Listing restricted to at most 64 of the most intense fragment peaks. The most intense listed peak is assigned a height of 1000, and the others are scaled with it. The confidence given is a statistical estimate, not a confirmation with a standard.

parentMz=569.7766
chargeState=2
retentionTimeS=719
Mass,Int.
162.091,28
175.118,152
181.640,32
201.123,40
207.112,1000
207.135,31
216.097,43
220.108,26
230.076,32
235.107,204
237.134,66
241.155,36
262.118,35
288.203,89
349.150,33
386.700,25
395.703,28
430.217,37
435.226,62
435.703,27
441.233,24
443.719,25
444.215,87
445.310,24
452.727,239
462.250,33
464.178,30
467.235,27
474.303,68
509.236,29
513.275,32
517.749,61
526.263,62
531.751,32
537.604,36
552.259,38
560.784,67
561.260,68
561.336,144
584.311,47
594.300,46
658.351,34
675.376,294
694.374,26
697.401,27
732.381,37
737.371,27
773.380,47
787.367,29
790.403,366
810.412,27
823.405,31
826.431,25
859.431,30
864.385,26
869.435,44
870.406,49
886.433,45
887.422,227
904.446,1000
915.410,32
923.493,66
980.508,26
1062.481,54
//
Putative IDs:
* SFNDNSK[Carboxymethyl]IR: favoured
Neutral mass: 1137.539 Da
Marked peaks: y1 175.118, a2 207.112, int ND 230.076, b2 235.107, int FN 262.118, y2 288.203, b3 349.150, y6-H2O^2 386.700, y6^2 395.703, y7-H2O^2 443.719, y7-NH3^2 444.215, y7^2 452.727, b4 464.178, y3 474.303, y8-NH3^2 517.749, y8^2 526.263, parent-NH3^2 561.260, y4 561.336, y5-NH3 658.351, y5 675.376, y6-NH3 773.380, y6 790.403, y7-H2O 886.433, y7-NH3 887.422, y7 904.446

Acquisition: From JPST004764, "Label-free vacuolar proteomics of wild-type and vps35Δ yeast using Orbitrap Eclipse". The sample was prepared from Saccharomyces cerevisiae. Proteins were proteolysed with trypsin. Instrument: Orbitrap Eclipse (fragmentation by HCD).